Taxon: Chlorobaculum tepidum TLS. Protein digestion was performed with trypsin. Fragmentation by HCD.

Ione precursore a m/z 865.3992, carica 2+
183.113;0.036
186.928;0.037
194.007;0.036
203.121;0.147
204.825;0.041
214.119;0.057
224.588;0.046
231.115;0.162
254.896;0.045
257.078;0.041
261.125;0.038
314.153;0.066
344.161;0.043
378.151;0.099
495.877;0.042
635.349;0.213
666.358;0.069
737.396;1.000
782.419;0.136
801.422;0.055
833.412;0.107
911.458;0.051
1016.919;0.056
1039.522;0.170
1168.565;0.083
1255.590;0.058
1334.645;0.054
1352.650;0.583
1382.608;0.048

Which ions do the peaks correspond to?
203.121 (a2), 231.115 (b2), 261.125 (int. PY), 314.153 (b3-CH4SO), 344.161 (int. VM[Oxidation]P), 378.151 (b3), 635.349 (y5), 782.419 (y6), 911.458 (y7), 1039.522 (y8), 1168.565 (y9), 1255.590 (y10), 1334.645 (y11-H2O), 1352.650 (y11)

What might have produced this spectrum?
* MVM[Oxidation]PSEQEFPYTVR | high, 98%

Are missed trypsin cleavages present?
Missed cleavages: none.

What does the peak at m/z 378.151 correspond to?
At m/z 378.151: b3, corresponding to the first 3 residues (MVM), charge 1+.